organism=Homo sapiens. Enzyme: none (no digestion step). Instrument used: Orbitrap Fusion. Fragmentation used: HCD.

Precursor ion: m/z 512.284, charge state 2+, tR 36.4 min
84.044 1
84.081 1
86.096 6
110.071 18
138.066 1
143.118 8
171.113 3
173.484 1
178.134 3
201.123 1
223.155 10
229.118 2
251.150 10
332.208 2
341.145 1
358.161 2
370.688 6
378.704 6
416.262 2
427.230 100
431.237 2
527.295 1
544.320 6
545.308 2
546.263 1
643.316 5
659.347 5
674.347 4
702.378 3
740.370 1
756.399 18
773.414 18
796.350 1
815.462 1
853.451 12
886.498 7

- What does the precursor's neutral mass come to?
  Take the m/z, subtract 1.00728, multiply what remains by 2, and you get 1022.553 Da.

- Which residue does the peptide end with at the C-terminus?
  Alanine (A).

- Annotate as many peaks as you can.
  y4 (416.262); y5 +E (545.308); y6 +E (674.347); y7 +V (773.414); y8 +L (886.498); b2 +HL (251.150); y5-H2O (527.295); b3-H2O (332.208); a2 (223.155); internal-VEE (358.161); immonium E-H2O (84.044); immonium L/I (86.096); immonium H (110.071)

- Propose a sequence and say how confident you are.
  1) HLVEEVARA (confidence 0.99)
Likely co-fragmented peptide: GIPPDQQRL/2 at m/z 512.28, with b2 (171.113); y4 (544.320); y5 (659.347); y6 (756.399); y7 (853.451)